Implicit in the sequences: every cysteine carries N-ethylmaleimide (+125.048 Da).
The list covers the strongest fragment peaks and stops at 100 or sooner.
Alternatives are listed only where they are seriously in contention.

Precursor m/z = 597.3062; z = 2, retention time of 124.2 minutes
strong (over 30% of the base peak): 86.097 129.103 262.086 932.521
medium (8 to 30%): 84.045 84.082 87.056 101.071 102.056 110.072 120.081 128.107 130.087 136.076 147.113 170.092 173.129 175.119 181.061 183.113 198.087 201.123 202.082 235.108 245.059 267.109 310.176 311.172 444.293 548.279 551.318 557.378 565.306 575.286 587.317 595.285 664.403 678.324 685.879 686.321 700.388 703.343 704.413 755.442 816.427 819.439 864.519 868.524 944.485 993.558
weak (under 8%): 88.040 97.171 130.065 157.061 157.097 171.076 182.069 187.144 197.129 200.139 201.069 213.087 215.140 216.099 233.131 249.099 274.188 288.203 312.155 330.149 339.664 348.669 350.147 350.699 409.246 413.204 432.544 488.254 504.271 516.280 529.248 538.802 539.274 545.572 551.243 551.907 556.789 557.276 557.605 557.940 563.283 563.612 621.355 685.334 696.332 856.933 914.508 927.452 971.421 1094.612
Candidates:
#1 NM(ox)LDM(ox)LGLVR [high]
Formula: C49H88N14O16S2
Share of listed intensity explained: 34%
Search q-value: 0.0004
From protein: Relative of woc, isoform C (row, A0A0B4KER0)
Residues: 1081-1090
Measured neutral mass: 1192.598 Da
Labelled peaks: 86.097: immonium L/I; 87.056: a1; 88.040: immonium D; 175.119: y1; 198.087: b2-CH4SO; 245.059: b2-NH3; 262.086: b2; 274.188: y2; 311.172: b3-CH4SO; 444.293: y4; 557.378: y5; 565.306: precursor-CH4SO²⁺; 686.321: b6-CH4SO; 704.413: y6; 755.442: y7-CH4SO; 819.439: y7; 868.524: y8-CH4SO; 914.508: y8-H2O; 932.521: y8
Probable second peptide in the scan: EHTINTM(ox)QLQSCLK/3 at m/z 596.29, with 147.113: y1; 267.109: b2; 488.254: y3; 575.286: y4; 595.285: b5; 696.332: b6; 703.343: y5; 816.427: y6; 944.485: y7; 971.421: b8

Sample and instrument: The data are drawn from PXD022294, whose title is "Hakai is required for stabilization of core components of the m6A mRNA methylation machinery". Sample organism: Drosophila melanogaster. Sample conditions: strain: S2R+; material: cells; genotype: control knockdown (lacZ dsRNA). Protease: trypsin. Fragmentation: HCD; instrument: Q Exactive Plus.